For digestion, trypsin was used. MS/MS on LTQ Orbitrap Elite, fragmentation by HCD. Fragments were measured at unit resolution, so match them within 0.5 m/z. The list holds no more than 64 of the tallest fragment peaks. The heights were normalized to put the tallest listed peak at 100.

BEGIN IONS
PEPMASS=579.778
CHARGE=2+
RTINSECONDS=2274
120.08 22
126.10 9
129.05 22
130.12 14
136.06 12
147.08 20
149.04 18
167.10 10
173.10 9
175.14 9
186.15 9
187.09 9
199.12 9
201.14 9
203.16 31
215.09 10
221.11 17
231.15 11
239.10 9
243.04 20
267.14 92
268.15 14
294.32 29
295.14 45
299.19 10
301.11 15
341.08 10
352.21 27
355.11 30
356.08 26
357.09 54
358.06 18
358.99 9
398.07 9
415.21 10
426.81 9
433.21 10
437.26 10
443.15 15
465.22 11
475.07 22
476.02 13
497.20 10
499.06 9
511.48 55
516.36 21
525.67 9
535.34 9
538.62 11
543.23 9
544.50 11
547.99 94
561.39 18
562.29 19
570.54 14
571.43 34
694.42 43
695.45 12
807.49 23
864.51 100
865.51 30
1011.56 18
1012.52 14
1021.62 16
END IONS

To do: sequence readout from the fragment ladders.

For the precursor at m/z 579.778 in charge state 2+, the neutral mass is 1157.541 Da.

y ions, from the C-terminus, starting at water plus a proton (19.018):
y1 147.08: +128.06 = K/Q
y2 294.32: +147.24 = F
y(n) 694.42: +400.10 = a stretch that the mass alone does not identify
y(n) 807.49: +113.07 = L/I
y(n) 864.51: +57.02 = G
y(n) 1011.56: +147.05 = F
Remainder from the last y ion to MH+: 146.99 = tentatively F, or M(+15.99)

We read the b series from the N-terminus, starting from a proton (1.007):
b2 295.14: +294.13 = possibly F + F, or F + M(+15.99), or M + Y, or M(+15.99) + M(+15.99)
b3 352.21: +57.07 = G
b4 465.22: +113.01 = L/I

Reading, N- to C-terminus: [146.99 Da]FGL[400.10 Da]F(K/Q) (unresolved stretches are given as masses). L = Leu or Ile.

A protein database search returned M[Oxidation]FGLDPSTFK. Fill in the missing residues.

The gap of 146.99 is M[Oxidation], calculated 147.035.
The gap of 400.10 is DPST, calculated 400.159.
The whole peptide comes to 1157.543 Da, against 1157.541 measured.

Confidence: 99%
Fragment annotation: 147.08: y1 | 267.14: a2 | 294.32: y2 | 295.14: b2 | 352.21: b3 | 437.26: a4 | 465.22: b4 | 561.39: y5-H2O | 562.29: b5-H2O | 694.42: y6 | 695.45: y6 M+1 | 807.49: y7 | 864.51: y8 | 1011.56: y9